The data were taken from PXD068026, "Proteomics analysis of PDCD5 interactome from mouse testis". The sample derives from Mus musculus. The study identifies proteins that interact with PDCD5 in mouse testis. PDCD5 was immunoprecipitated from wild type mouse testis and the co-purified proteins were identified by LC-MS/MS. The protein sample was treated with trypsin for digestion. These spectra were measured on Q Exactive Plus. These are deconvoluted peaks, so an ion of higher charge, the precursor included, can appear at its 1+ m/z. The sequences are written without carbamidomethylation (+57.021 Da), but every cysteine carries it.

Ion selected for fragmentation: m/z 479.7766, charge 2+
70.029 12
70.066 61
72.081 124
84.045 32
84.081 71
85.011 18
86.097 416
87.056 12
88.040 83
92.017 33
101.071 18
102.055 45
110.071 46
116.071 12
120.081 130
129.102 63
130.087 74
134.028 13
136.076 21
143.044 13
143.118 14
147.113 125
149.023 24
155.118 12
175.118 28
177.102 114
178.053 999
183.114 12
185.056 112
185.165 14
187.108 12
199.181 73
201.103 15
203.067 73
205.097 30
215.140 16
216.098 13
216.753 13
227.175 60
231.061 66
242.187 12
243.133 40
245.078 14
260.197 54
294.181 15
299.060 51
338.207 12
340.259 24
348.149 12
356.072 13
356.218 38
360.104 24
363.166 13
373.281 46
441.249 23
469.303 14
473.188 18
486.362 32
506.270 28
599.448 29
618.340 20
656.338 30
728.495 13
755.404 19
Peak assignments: 84.05: imm E-18, 84.08: imm K-17, 86.10: imm L/I, 88.04: a1, 102.06: imm E, 129.10: y1-18, 130.09: y1-17, 147.11: y1, 203.07: a2, 231.06: b2, 242.19: y2-18, 260.20: y2, 338.21: internal ELI-18, 340.26: internal LIL, 356.22: internal ELI, 360.10: b3, 373.28: y3, 469.30: internal ELIL, 473.19: b4, 486.36: y4, 599.45: y5, 728.50: y6
Candidate sequences: {"DDELILIK": "very high"}
Modified residues: none; Formula: C43H75N9O15; Monoisotopic mass: 957.5383 Da; Precursor error: +0.4 ppm; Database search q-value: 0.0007; Observed mass: 957.539 Da